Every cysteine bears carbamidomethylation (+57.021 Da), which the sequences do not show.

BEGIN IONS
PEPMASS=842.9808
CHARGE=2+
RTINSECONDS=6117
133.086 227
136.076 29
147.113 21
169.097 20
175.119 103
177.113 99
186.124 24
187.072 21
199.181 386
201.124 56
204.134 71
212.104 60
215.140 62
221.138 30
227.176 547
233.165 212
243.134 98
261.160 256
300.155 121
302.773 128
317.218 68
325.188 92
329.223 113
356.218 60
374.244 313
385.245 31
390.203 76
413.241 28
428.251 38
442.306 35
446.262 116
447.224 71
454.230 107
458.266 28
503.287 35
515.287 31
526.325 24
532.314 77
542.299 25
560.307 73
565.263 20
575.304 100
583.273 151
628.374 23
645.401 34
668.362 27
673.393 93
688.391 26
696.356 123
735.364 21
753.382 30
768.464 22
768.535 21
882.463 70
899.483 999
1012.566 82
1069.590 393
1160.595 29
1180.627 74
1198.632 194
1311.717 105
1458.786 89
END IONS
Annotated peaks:
147.113  y1 +K
204.134  y2 +G
317.218  y3 +L
446.262  y4 +E
575.304  y5 +Q[Deamidated]
688.391  y6 +L
899.483  y8 +PN
1012.566  y9 +L
1069.590  y10 +G
1198.632  y11 +E
1311.717  y12 +L
1458.786  y13 +F
227.176  b2 +IL
374.244  b3 +F
673.393  b6 +LEG
186.124  y2-H2O
428.251  y4-H2O
882.463  y8-NH3
1180.627  y11-H2O
768.464  b7-H2O
199.181  a2
645.401  a6
187.072  internal EG
212.104  internal PN
215.140  internal LE-CO
233.165  internal LF-CO
243.134  internal LE
261.160  internal LF
300.155  internal LEG
325.188  internal LPN
390.203  internal FLE
413.241  internal LEGL
447.224  internal FLEG
454.230  internal PNLQ[Deamidated]
503.287  internal LFLE
583.273  internal PNLQ[Deamidated]E
696.356  internal PNLQ[Deamidated]EL
Top hit: ILFLEGLPNLQ[Deamidated]ELGK
Estimated confidence: near certain
Theoretical neutral mass: 1683.9447 Da | Error: +1.4 ppm | Backbone bonds with an ion: 12 of 14 | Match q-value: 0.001 | Neutral mass: 1683.947 Da | Residues the ladder does not order: P8-N9

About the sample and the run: For digestion, trypsin was used. Source instrument: Q Exactive.